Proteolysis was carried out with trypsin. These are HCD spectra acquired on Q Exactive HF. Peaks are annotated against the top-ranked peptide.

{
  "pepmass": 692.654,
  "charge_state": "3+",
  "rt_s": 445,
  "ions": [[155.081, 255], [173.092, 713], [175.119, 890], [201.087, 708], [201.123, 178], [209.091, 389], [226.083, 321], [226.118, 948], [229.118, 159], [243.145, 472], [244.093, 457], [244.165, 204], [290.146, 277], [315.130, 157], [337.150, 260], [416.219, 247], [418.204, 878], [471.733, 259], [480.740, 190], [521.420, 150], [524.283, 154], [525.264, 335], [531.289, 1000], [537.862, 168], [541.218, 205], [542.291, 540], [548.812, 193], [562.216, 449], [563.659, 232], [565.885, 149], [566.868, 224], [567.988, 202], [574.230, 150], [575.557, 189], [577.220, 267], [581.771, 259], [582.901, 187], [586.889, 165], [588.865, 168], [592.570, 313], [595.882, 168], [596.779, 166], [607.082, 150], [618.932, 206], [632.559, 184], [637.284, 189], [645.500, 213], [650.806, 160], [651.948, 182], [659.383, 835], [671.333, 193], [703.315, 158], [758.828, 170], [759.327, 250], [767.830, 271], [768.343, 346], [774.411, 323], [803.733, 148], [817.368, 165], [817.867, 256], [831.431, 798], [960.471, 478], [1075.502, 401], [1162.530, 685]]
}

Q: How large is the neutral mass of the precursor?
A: From (m/z − 1.00728) × 3 we get 2074.940 Da.

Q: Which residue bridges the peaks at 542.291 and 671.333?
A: The step is 129.042; glutamate (E) has residue mass 129.043 and matches it.

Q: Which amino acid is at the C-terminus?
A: That is arginine (R).

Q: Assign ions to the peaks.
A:
a(2)	173.092
y(1)	175.119
b(2)	201.087
int. VE-CO	201.123
int. EN-H2O	226.083
int. VE	229.118
int. NK	243.145
int. EN	244.093
y(2)	290.146
b(3)	315.130
y(7)++	416.219
y(3)	418.204
y(8)-H2O++	471.733
y(8)++	480.740
b(5)-H2O	524.283
b(5)-NH3	525.264
y(4)	531.289
b(5)	542.291
y(10)++	581.771
y(11)-H2O++	637.284
y(5)	659.383
b(6)	671.333
y(12)++	703.315
y(13)-H2O++	758.828
y(13)-NH3++	759.327
y(13)++	767.830
y(6)	774.411
y(14)++	817.368
y(14)++ M+1	817.867
y(7)	831.431
y(8)	960.471
y(9)	1075.502
y(10)	1162.530

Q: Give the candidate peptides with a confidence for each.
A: AENKVENESDEGDKIQDR - 0.99

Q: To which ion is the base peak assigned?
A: m/z 531.289 = y(4); the last 4 residues (IQDR), charge 1+.